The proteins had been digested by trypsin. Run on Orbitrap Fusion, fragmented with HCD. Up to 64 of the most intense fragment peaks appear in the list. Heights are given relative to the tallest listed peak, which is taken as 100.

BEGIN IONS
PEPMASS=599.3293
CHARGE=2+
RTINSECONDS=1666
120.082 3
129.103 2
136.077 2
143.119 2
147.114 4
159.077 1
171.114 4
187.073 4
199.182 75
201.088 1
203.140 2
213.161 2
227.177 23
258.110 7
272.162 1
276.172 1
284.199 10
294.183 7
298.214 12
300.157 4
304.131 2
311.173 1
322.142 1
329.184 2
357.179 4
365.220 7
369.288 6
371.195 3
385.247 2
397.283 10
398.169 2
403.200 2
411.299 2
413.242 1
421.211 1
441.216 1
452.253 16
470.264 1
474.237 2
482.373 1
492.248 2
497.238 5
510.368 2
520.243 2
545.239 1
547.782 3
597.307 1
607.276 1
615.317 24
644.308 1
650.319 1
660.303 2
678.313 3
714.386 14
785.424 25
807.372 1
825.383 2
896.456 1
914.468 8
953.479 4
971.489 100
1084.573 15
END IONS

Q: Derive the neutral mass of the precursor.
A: Take the m/z, subtract 1.00728, multiply what remains by 2, and you get 1196.644 Da.

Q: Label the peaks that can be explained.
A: 147.114 (y1); 294.183 (y2); 365.220 (y3); 452.253 (y4); 615.317 (y5); 714.386 (y6); 785.424 (y7); 914.468 (y8); 971.489 (y9); 1084.573 (y10); 227.177 (b2); 284.199 (b3); 413.242 (b4); 129.103 (y1-H2O); 276.172 (y2-H2O); 597.307 (y5-H2O); 896.456 (y8-H2O); 953.479 (y9-H2O); 199.182 (a2); 385.247 (a4); 143.119 (internal LG-CO); 159.077 (internal SA); 171.114 (internal LG); 187.073 (internal GE); 201.088 (internal EA); 258.110 (internal GEA); 300.157 (internal LGE); 304.131 (internal YSA-H2O); 322.142 (internal YSA); 357.179 (internal GEAV); 371.195 (internal LGEA); 421.211 (internal AVYS); 120.082 (immonium F); 136.077 (immonium Y)

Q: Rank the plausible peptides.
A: LLGEAVYSAFK
How sure: 99%

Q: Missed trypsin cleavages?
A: No.

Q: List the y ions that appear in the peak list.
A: y1, y2, y3, y4, y5, y6, y7, y8, y9 and y10.

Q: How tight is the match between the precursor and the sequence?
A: The calculated value is m/z 599.3293, and the resulting error is -0.1 ppm.